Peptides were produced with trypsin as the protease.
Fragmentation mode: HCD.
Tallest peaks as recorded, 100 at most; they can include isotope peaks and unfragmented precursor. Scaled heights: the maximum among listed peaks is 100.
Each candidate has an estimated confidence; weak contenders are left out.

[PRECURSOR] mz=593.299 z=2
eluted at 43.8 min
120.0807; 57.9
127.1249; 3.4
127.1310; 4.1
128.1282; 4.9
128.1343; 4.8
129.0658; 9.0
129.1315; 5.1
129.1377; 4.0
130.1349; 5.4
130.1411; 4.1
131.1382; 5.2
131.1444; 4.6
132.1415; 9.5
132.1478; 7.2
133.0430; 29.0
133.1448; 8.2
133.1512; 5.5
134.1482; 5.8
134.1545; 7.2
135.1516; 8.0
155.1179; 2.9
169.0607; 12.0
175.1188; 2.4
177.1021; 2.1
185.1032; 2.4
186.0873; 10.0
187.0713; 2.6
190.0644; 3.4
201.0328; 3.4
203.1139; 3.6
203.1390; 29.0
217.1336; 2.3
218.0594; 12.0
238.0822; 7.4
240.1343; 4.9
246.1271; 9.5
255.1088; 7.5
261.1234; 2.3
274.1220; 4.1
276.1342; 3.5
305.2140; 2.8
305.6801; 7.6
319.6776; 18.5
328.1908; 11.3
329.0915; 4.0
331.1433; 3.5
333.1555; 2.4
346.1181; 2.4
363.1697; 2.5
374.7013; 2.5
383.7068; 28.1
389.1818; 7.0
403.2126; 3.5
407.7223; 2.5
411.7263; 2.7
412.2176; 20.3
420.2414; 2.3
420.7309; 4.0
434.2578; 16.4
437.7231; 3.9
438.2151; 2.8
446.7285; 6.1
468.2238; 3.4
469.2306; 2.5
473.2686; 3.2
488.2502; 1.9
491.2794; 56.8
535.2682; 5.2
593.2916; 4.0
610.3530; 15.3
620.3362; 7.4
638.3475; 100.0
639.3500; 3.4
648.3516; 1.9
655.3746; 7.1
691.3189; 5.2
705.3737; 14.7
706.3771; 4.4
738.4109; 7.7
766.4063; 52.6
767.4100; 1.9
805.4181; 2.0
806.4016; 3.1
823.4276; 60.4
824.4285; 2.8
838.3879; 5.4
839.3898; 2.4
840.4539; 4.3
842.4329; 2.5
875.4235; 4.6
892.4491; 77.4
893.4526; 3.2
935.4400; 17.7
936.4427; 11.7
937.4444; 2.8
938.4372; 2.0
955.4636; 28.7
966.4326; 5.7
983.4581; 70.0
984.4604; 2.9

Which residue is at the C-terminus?
Alanine, i.e. A.

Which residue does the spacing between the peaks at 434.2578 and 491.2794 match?
The interval measures 57.0216 and matches glycine (G), residue mass 57.0215.

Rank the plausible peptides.
  (tmtpro)-EGFQGC(cam)LA [high, 99%]

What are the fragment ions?
| m/z | ion |
|---|---|
| 638.3475 | b3+ |
| 983.4581 | b6+ |
| 823.4276 | b5+ |
| 120.0807 | imm(F) |
| 491.2794 | b2+ |
| 766.4063 | b4+ |
| 133.0430 | imm(C(cam)) |
| 203.1390 | y2+ |
| 955.4636 | a6+ |
| 434.2578 | b1+ |
| 610.3530 | a3+ |
| 218.0594 | int GC(cam) |
| 186.0873 | int QG |
| 246.1271 | int C(cam)L-CO |
| 132.1415 | reporter |
| 133.1448 | reporter |
| 135.1516 | reporter |
| 738.4109 | a4+ |
| 620.3362 | b3-H2O+ |
| 134.1545 | reporter |
| 132.1478 | reporter |
| 134.1482 | reporter |
| 966.4326 | b6-NH3+ |
| 133.1512 | reporter |
| 130.1349 | reporter |
| 131.1382 | reporter |
| 129.1315 | reporter |
| 128.1282 | reporter |
| 128.1343 | reporter |
| 131.1444 | reporter |
| 130.1411 | reporter |
| 127.1310 | reporter |
| 274.1220 | int C(cam)L |
| 129.1377 | reporter |
| 276.1342 | int FQ |
| 331.1433 | int GC(cam)L |
| 639.3500 | b3+ iso1 |
| 190.0644 | int GC(cam)-CO |
| 127.1249 | reporter |
| 473.2686 | b2-H2O+ |
| 806.4016 | b5-NH3+ |
| 984.4604 | b6+ iso1 |
| 824.4285 | b5+ iso1 |
| 305.2140 | intact tag |
| 363.1697 | y3+ |
| 333.1555 | int GFQ |
| 346.1181 | int QGC(cam) |
| 805.4181 | b5-H2O+ |
| 767.4100 | b4+ iso1 |

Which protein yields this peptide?
Neurexin-1 (Nrxn1, Q9CS84), residues 1054 to 1061.

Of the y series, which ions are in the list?
y2 and y3.

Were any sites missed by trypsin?
No.

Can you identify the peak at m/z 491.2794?
The ion b2+ accounts for m/z 491.2794: the first 2 residues (EG), charge 1+.